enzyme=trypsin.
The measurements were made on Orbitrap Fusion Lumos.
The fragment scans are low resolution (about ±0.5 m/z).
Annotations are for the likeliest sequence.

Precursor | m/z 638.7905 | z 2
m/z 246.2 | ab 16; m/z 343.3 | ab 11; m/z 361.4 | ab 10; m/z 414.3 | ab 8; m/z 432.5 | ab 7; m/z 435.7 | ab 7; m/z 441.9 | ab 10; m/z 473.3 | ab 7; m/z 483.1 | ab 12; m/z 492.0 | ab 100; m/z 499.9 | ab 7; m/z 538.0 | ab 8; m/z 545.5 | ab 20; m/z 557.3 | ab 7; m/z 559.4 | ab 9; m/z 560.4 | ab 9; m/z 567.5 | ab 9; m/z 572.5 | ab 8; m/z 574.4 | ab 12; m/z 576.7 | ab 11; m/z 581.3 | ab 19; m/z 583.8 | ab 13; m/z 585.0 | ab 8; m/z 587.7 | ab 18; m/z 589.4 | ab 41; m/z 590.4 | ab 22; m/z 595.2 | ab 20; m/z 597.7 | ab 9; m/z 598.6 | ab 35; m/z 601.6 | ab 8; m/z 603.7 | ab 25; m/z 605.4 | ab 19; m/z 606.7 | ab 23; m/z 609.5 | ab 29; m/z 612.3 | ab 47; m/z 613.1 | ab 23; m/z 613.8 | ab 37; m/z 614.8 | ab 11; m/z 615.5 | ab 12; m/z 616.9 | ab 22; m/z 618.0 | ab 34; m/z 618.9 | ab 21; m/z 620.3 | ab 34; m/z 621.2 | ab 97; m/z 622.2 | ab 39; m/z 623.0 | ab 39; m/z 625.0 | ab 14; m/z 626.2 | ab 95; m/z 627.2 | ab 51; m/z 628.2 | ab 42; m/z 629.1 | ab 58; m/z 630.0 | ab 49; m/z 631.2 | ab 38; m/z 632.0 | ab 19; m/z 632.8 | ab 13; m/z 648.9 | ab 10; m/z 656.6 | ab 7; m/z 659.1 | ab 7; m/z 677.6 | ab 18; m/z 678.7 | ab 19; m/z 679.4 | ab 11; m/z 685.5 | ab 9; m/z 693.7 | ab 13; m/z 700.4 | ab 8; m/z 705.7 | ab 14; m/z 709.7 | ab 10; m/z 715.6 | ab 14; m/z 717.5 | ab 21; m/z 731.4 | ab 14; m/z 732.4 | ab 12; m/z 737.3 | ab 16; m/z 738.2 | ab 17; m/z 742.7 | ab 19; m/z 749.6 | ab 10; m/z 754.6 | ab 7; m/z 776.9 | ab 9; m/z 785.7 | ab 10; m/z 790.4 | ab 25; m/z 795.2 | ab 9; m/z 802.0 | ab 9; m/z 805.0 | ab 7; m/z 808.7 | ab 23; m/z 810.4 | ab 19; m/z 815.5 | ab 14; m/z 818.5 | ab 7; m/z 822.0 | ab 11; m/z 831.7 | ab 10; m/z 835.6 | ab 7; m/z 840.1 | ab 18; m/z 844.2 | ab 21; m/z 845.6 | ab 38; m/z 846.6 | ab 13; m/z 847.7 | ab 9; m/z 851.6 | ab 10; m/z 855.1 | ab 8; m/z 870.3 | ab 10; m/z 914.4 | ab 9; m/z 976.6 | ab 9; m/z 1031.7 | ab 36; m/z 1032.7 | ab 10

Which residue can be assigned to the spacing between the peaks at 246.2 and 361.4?
The interval measures 115.2 and matches aspartate (D), residue mass 115.0.

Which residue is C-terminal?
It is arginine (R).

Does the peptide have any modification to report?
None.

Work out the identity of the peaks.
- y(2)+, 246.2
- y(3)+, 361.4
- y(5)+, 545.5
- y(7)+, 717.5
- y(9)+, 845.6
- y(10)++, 492.0
- y(11)++, 557.3
- b(3)+, 432.5
- b(5)+, 560.4
- b(10)+, 1031.7
- y(3)-H2O+, 343.3
- y(7)-NH3+, 700.4
- b(3)-H2O+, 414.3
- y(9)+ iso1, 846.6
- b(10)+ iso1, 1032.7

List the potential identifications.
YMHGAATSPDAR
P(correct): 0.99
Could also be: n/a

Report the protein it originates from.
Xylose isomerase (SELMODRAFT_161472, D8T6H4), residues 192 to 203; number of other genes with the same peptide: 1.